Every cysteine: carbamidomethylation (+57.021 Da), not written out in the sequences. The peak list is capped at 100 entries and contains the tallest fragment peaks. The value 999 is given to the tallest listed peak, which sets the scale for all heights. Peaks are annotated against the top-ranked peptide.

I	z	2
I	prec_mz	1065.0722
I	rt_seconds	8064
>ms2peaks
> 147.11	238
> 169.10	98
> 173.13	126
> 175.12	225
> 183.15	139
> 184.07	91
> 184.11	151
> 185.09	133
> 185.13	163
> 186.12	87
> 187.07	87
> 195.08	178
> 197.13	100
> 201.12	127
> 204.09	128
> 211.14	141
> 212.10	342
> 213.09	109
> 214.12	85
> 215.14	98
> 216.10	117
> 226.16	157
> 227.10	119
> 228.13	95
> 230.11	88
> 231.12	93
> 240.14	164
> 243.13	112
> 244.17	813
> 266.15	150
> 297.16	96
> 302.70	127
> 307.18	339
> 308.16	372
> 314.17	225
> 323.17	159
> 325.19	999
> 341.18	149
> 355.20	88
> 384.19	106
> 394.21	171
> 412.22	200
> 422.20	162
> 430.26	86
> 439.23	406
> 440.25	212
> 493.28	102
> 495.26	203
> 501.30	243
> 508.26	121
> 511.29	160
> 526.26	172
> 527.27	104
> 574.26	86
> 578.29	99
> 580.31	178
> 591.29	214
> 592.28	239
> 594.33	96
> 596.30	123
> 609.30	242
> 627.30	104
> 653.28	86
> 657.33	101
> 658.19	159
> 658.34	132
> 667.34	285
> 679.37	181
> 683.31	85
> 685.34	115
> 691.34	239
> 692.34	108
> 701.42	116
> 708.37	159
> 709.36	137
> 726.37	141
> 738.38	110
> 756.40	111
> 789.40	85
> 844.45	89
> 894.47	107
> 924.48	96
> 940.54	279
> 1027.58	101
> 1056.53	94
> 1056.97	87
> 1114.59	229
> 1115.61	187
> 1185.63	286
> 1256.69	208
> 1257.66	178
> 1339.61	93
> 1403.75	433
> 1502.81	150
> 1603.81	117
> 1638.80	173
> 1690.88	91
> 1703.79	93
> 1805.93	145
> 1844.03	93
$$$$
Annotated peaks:
mz,ion
147.11,y_1
169.10,internal PA
173.13,internal TV-CO
183.15,internal PL-CO
184.11,a_2
185.09,internal SP
195.08,b_2-NH3
197.13,internal VP
201.12,internal TV
211.14,internal PL
212.10,b_2
226.16,y_2-H2O
228.13,internal LN
230.11,internal AAS
244.17,y_2
307.18,b_3-H2O
308.16,b_3-NH3
325.19,b_3
341.18,internal PAAT
355.20,internal ASVP
412.22,internal PLNS
422.20,b_4-NH3
430.26,y_4
439.23,b_4
440.25,internal PAATV
501.30,y_5
508.26,b_5-H2O
511.29,internal PAATVA
526.26,b_5
609.30,b_6-H2O
627.30,b_6
701.42,y_7
708.37,b_7-H2O
709.36,b_7-NH3
726.37,b_7
894.47,y_19-NH3++
940.54,y_10
1027.58,y_11
1114.59,y_12
1185.63,y_13
1256.69,y_14
1403.75,y_15
1502.81,y_16
1690.88,y_18
What it could be:
* NPLNSTVFAASSPAATVASVPK, 99%
PTMs: none
Calculated mass: 2128.1164 Da
Precursor mass error: +6.3 ppm
Share of listed intensity explained: 56%
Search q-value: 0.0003
Protein: Nuclear pore complex protein npp-16 (npp-16, Q7K6X4)
Protein positions: 108-129
Protein's organism: Caenorhabditis elegans
Observed mass: 2128.130 Da
Residues the ladder does not order: N1-P2, P13-A15, T16-V17, S19-V20

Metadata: Species in the dataset: Caenorhabditis elegans and Homo sapiens. The protease used was trypsin. Run on Q Exactive HF, fragmented with HCD.